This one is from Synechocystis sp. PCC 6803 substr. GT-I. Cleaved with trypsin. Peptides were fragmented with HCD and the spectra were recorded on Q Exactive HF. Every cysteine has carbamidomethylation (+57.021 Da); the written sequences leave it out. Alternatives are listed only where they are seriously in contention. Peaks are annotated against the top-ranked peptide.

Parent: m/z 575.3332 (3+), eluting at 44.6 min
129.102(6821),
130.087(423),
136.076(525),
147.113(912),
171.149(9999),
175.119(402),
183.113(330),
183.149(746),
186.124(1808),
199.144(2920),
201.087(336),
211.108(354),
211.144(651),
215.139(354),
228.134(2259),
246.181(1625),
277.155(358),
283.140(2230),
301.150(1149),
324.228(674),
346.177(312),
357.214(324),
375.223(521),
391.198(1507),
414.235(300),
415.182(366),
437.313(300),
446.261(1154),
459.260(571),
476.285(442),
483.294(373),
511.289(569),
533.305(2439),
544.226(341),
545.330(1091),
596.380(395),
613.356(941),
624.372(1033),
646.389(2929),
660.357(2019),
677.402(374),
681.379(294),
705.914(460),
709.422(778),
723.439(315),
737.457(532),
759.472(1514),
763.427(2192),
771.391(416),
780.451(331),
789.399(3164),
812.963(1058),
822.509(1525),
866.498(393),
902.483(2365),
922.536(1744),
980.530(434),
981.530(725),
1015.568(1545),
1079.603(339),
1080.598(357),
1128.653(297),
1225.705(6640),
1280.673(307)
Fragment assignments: 171.149 (a(2)), 129.102 (y(1)-H2O), 1225.705 (y(11)), 789.399 (y(7)), 199.144 (b(2)), 902.483 (y(8)), 763.427 (y(14)²⁺), 660.357 (y(6)), 186.124 (int(GK)), 246.181 (y(2)), 1015.568 (y(9)), 822.509 (b(8)), 446.261 (y(4)), 301.150 (int(DGK)), 545.330 (y(5)), 812.963 (y(15)²⁺), 613.356 (y(11)²⁺), 147.113 (y(1)), 709.422 (b(7)), 183.149 (int(PI-CO)), 324.228 (int(PIL)), 211.144 (int(PI)), 375.223 (y(3)), 705.914 (y(13)²⁺), 130.087 (y(1)-NH3), 771.391 (y(7)-H2O), 677.402 (y(12)²⁺), 415.182 (int(EDVA)), 201.087 (int(AE)), 357.214 (y(3)-H2O), 437.313 (int(PILL)), 1128.653 (y(10)), 681.379 (int(PILLED))
Plausible peptides:
1. VVDGKPILLEDVAEVK 99%
Molecular formula: C78H134N18O25; Calculated monoisotopic mass: 1722.9768 Da; Precursor mass error: +0.6 ppm; Share of listed intensity explained: 69%; Backbone bonds with an ion: 15 of 15; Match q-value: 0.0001; Species: Synechocystis sp.; Measured neutral mass: 1722.978 Da; Order taken from the database: none